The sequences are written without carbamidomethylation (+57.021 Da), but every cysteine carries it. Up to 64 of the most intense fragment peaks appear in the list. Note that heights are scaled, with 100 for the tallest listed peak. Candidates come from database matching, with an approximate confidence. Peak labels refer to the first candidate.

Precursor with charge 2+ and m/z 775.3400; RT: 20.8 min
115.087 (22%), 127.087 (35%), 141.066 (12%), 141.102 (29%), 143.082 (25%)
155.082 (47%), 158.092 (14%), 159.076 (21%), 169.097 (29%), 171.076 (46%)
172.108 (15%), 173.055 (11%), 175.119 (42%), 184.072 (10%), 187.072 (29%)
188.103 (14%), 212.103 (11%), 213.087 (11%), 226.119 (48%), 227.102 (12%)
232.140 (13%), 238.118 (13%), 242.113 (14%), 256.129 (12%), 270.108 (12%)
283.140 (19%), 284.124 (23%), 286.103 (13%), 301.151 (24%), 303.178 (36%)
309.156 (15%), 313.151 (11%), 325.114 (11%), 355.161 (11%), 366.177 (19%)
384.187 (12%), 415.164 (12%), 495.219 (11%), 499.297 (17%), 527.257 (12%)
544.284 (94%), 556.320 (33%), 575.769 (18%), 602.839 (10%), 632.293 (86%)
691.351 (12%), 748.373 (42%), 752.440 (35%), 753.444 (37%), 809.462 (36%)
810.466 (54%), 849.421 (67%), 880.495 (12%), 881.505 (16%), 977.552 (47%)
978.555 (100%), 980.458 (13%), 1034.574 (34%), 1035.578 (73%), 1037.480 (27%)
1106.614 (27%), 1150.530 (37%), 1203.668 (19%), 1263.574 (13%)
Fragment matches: 175.119 = y(1); 232.140 = y(2); 303.178 = y(3); 544.284 = y(6); 691.351 = y(7); 748.373 = y(8); 849.421 = y(9); 980.458 = y(10); 1037.480 = y(11); 1150.530 = y(12); 575.769 = y(12)^2; 1263.574 = y(13); 632.293 = y(13)^2; 173.055 = b(2); 158.092 = y(1)-17; 527.257 = y(6)-17; 366.177 = y(8)-17^2; 242.113 = internal P[Oxidation]GA; 284.124 = internal GP[Oxidation]P[Oxidation]; 313.151 = internal P[Oxidation]GAA; 415.164 = internal P[Oxidation]P[Oxidation]GM
Matches:
1) GDGGP[Oxidation]P[Oxidation]GMTGFP[Oxidation]GAAGR (75%)
Precursor neutral mass: 1548.665 Da

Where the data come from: Sample from Homo sapiens. Experimental condition: material: Achilles tendon; extract: fascicle (laser capture). Digestion protease: trypsin. Instrument: Q Exactive.